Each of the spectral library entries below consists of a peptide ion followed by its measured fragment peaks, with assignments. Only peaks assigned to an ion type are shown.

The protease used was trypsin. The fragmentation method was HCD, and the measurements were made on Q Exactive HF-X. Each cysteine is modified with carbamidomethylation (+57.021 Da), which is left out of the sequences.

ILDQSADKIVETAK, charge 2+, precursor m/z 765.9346
(101.073, 7) imm. Q, (129.104, 37) y1-H2O, (130.088, 16) y1-NH3, (147.115, 49) y1, (199.183, 84) a2
(200.142, 6) y2-H2O, (201.126, 3) y2-NH3, (216.100, 4) int(QS), (218.153, 30) y2, (227.179, 52) b2
(229.121, 6) int(LD), (244.097, 15) int(DQ), (313.119, 3) int(DQS-H2O), (319.202, 39) y3, (331.130, 6) int(DQS)
(342.207, 25) b3, (357.180, 9) int(LDQ), (401.209, 14) int(VETA), (430.237, 5) y4-H2O, (448.247, 26) y4
(470.268, 10) b4, (531.305, 8) y10++, (539.289, 4) b5-H2O, (547.317, 25) y5, (557.298, 7) b5
(586.327, 15) y11-H2O++, (586.822, 28) y11-NH3++, (595.333, 37) y11++, (628.342, 3) b6, (643.841, 9) y12-H2O++
(648.352, 5) b12-H2O++, (652.847, 100) y12++, (660.400, 16) y6, (700.388, 7) y13-H2O++, (700.880, 5) y13-NH3++
(709.390, 59) y13++, (743.375, 13) b7, (756.930, 26) prec-H2O++, (757.427, 28) prec-H2O++ isotope, (788.500, 28) y7
(871.461, 10) b8, (903.530, 19) y8, (974.568, 27) y9, (984.552, 14) b9, (1043.582, 6) y10-H2O
(1061.598, 48) y10, (1083.615, 10) b10, (1172.631, 10) y11-NH3, (1189.659, 11) y11, (1212.666, 11) b11
(1286.677, 5) y12-H2O, (1287.672, 6) y12-NH3, (1304.688, 47) y12, (1384.755, 5) b13, (1417.772, 3) y13
P(correct): 99%

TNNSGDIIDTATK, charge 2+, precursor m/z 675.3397
(129.104, 13) y1-H2O, (130.088, 5) y1-NH3, (147.115, 15) y1, (174.090, 4) int(NS-CO), (188.106, 11) a2
(198.090, 8) b2-H2O, (199.074, 16) b2-NH3, (202.085, 11) int(NS), (216.101, 100) b2, (229.096, 8) int(NN)
(230.153, 4) y2-H2O, (248.164, 19) y2, (312.133, 5) b3-H2O, (313.119, 12) b3-NH3, (319.202, 14) y3
(330.145, 15) b3, (374.137, 7) int(NSGD), (399.168, 5) b4-H2O, (400.151, 7) b4-NH3, (417.180, 12) b4
(420.251, 32) y4, (517.269, 3) y5-H2O, (535.281, 41) y5, (558.786, 5) y11-H2O++, (559.285, 5) y11-NH3++
(572.204, 7) b6-NH3, (589.229, 4) b6, (616.306, 4) y12-NH3++, (630.352, 3) y6-H2O, (648.366, 55) y6
(666.336, 8) prec-H2O++, (666.830, 10) prec-NH3++, (685.282, 5) b7-NH3, (761.452, 31) y7, (876.480, 20) y8
(915.497, 4) y9-H2O, (933.502, 64) y9, (1002.529, 6) y10-H2O, (1020.536, 51) y10, (1117.553, 14) y11-NH3
(1134.579, 53) y11
P(correct): 99%

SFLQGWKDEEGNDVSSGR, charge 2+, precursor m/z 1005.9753
(101.073, 9) imm. Q, (120.083, 3) imm. F, (159.094, 4) imm. W, (175.121, 12) y1, (186.090, 4) int(QG)
(207.116, 32) a2, (232.144, 14) y2, (235.111, 70) b2, (242.153, 27) int(LQ), (299.176, 7) int(LQG)
(302.149, 3) y3-NH3, (315.187, 6) int(WK), (319.177, 17) y3, (330.185, 5) b3-H2O, (348.197, 41) b3
(389.181, 4) y4-NH3, (389.224, 3) int(FLQ), (406.210, 53) y4, (458.245, 3) b4-H2O, (476.257, 15) b4
(485.257, 4) int(LQGW), (488.256, 5) y5-NH3, (505.280, 97) y5, (515.269, 12) b5-H2O, (516.255, 7) b5-NH3
(533.278, 23) b5, (620.310, 12) y6, (646.799, 12) y12++, (691.367, 21) a6, (701.354, 7) b6-H2O
(702.335, 6) b6-NH3, (719.361, 25) b6, (734.356, 9) y7, (739.839, 13) y13++, (745.323, 4) b13-NH3++
(768.350, 42) y14++, (791.374, 54) y8, (823.376, 16) y15-H2O++, (823.869, 51) y15-NH3++, (832.381, 34) y15++
(847.450, 4) b7, (879.914, 4) y16-H2O++, (888.924, 69) y16++, (920.421, 30) y9, (962.480, 38) b8
(996.971, 60) prec-H2O++, (997.466, 97) prec-NH3++, (1031.453, 7) y10-H2O, (1032.440, 3) y10-NH3, (1049.463, 44) y10
(1091.526, 16) b9, (1146.477, 4) y11-H2O, (1147.459, 4) y11-NH3, (1164.492, 100) y11, (1220.574, 18) b10
(1275.558, 3) y12-NH3, (1292.589, 83) y12, (1391.635, 3) b12, (1478.672, 23) y13, (1506.672, 28) b13
(1535.695, 61) y14, (1605.745, 7) b14, (1646.735, 7) y15-NH3, (1663.766, 9) y15
P(correct): 99%

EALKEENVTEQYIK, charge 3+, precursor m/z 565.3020
(101.073, 9) imm. Q, (102.057, 15) a1, (129.104, 54) y1-H2O, (130.088, 20) y1-NH3, (136.078, 20) imm. Y
(147.115, 35) y1, (173.094, 12) a2, (183.080, 9) b2-H2O, (201.090, 7) b2, (213.127, 9) b4-NH3++
(242.190, 10) y2-H2O, (260.200, 14) y2, (296.165, 7) b3-H2O, (315.172, 6) int(NVT), (359.160, 19) int(TEQ)
(391.210, 5) y6++, (403.169, 9) int(EQY-H2O), (421.177, 9) int(EQY), (423.266, 17) y3, (522.225, 17) int(TEQY)
(533.316, 6) y4-H2O, (534.304, 11) y4-NH3, (551.326, 22) y4, (553.303, 17) b5-H2O, (559.292, 14) prec-H2O+++
(662.361, 11) y5-H2O, (680.371, 48) y5, (682.351, 22) b6-H2O, (690.864, 6) y11++, (781.420, 100) y6
(796.395, 34) b7-H2O, (814.406, 20) b7, (880.484, 9) y7, (895.466, 7) b8-H2O
P(correct): 99%

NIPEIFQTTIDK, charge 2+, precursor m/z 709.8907
(101.073, 7) imm. Q, (102.057, 5) imm. E, (120.083, 57) imm. F, (129.104, 14) y1-H2O, (130.088, 5) y1-NH3
(147.115, 12) y1, (200.142, 100) a2, (228.137, 21) b2, (262.143, 5) y2, (340.192, 16) int(IPE)
(476.278, 3) y4, (577.325, 8) y5, (596.326, 62) y10++, (615.327, 4) int(PEIFQ), (705.388, 7) y6
(852.461, 19) y7, (965.543, 19) y8, (1094.584, 8) y9, (1191.643, 48) y10
P(correct): 99%